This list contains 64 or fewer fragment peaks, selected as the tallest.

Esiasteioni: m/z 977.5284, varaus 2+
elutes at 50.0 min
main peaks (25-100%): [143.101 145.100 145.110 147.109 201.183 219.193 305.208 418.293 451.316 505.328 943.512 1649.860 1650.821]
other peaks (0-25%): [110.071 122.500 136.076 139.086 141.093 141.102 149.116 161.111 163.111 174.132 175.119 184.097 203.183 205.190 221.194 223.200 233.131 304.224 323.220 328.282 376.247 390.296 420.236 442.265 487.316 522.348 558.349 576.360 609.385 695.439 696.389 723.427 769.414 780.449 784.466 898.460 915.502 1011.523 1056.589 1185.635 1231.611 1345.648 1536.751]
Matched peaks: 136.08 is Y immonium | 305.21 is cleaved tag | 390.30 is a1 | 418.29 is b1 | 451.32 is y1 | 487.32 is b2-H2O | 505.33 is b2 | 522.35 is y2 | 558.35 is b3-H2O | 576.36 is b3 | 609.39 is y3 | 723.43 is b4 | 769.41 is y4 | 780.45 is b5 | 898.46 is y5 | 943.51 is b6 | 1011.52 is y6 | 1056.59 is b7 | 1185.64 is b8 | 1231.61 is y8 | 1345.65 is b9 | 1536.75 is y11
Possible peptides:
1. [+304.2054]-ISAFGYLEC[+57.0215]SAK[+304.2054], probability 99%
Modifications: an iTRAQ 8-plex tag on the N-terminus, carbamidomethylation on C9 and an iTRAQ 8-plex tag on K12 | Calculated monoisotopic mass: 1953.0491 Da | Mass error: -3.5 ppm | Matched intensity: 45% | Bonds covered: 11 of 11 | Measured neutral mass: 1953.042 Da | Residues the ladder does not order: none

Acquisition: Enzymatic digestion was performed using trypsin. MS instrument: Q Exactive.